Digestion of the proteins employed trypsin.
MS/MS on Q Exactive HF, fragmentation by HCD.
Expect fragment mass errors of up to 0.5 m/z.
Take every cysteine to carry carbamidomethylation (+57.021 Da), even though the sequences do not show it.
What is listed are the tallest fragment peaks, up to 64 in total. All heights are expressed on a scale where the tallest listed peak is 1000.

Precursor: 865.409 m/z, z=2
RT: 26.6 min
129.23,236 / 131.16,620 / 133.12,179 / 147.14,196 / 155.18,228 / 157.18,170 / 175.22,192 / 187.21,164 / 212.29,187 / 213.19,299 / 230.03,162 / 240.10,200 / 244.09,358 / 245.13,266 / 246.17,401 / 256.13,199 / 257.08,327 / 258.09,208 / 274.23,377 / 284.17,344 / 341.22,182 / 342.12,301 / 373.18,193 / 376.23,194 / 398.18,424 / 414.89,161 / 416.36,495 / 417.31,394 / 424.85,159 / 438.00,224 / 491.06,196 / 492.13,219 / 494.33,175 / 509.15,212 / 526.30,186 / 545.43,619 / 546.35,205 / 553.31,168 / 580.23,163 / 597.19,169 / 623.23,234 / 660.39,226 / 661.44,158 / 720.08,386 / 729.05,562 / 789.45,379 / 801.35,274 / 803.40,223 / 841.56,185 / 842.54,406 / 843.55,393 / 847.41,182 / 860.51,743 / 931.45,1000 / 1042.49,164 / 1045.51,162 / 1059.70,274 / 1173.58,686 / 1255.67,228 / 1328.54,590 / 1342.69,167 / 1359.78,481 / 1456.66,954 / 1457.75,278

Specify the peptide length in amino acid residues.
It has 15 residues.

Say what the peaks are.
y1-H2O+ = 129.23, y1+ = 147.14, a2+ = 246.17, b2-H2O+ = 256.13, b2+ = 274.23, y3+ = 416.36, y4+ = 545.43, y4+ iso1 = 546.35, y5+ = 660.39, y13++ = 729.05, y6+ = 789.45, y7+ = 860.51, y8+ = 931.45, y9-NH3+ or a10+ = 1042.49, y9+ = 1059.70, y10+ = 1173.58, y12-NH3+ = 1342.69, y12+ = 1359.78, y13+ = 1456.66, y13+ iso1 = 1457.75

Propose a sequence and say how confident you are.
ICPGENQAAEDELRK 0.99